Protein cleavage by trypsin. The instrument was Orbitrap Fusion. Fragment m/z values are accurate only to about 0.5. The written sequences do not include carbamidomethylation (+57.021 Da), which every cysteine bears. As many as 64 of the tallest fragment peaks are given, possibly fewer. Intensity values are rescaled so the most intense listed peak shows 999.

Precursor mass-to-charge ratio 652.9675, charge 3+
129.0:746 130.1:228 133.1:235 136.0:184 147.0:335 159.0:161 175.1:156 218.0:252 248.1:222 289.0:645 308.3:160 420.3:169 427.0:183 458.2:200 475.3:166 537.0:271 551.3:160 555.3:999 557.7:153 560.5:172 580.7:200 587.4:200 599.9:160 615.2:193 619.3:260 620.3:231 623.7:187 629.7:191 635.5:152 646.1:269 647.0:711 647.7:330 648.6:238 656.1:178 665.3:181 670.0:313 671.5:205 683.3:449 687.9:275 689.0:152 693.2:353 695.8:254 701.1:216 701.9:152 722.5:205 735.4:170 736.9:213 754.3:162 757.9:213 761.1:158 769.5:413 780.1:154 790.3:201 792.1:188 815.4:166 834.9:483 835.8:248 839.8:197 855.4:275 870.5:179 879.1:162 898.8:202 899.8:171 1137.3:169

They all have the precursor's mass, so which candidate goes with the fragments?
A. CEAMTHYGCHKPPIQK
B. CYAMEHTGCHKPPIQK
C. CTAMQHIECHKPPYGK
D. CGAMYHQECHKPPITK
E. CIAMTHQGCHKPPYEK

Option D, CGAMYHQECHKPPITK.

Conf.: very high, 99%
Peak labels:
129.0 y1-H2O+
133.1 a1+
136.0 imm(Y)
147.0 y1+
218.0 b2+
248.1 y2+
289.0 b3+
458.2 y4+
555.3 y5+
619.3 y10++
647.0 prec-H2O+++
683.3 y6+
687.9 y11++
693.2 b11-H2O++ or b11-NH3++
769.5 y12++
834.9 y13++
855.4 b14++
870.5 y14++
898.8 y15++
1137.3 b9+